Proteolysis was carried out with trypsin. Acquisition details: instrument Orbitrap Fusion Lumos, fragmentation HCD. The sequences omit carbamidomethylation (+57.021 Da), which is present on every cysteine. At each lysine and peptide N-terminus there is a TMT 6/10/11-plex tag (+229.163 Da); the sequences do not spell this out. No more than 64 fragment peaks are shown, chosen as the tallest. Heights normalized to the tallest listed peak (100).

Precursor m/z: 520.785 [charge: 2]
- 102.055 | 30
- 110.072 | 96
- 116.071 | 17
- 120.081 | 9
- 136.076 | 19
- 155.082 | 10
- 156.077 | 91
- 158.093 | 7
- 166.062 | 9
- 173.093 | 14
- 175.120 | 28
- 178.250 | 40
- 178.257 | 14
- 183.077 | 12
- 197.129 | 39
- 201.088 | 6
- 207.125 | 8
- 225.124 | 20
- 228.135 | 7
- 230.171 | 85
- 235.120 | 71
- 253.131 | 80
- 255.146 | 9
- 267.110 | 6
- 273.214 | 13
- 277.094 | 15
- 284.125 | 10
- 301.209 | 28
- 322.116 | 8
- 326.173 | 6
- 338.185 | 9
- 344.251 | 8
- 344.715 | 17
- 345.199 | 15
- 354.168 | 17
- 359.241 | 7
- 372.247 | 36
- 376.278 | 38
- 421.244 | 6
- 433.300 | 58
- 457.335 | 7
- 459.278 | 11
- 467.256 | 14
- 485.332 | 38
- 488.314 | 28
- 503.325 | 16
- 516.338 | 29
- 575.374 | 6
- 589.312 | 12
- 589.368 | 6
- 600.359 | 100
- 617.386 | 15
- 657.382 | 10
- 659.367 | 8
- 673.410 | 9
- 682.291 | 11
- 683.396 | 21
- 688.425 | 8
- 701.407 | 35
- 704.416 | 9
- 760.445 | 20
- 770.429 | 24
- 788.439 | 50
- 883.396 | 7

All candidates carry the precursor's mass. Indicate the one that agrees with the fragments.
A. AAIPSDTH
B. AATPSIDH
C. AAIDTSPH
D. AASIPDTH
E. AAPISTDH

Choice C, AAIDTSPH.

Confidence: 0.99
Explained peaks: 110.072 -> immonium H; 156.077 -> y1; 230.171 -> cleaved tag; 235.120 -> y2-18; 253.131 -> y2; 273.214 -> a1; 301.209 -> b1; 344.251 -> a2; 372.247 -> b2; 457.335 -> a3; 485.332 -> b3; 600.359 -> b4; 673.410 -> a5; 683.396 -> b5-18; 701.407 -> b5; 760.445 -> a6; 770.429 -> b6-18; 788.439 -> b6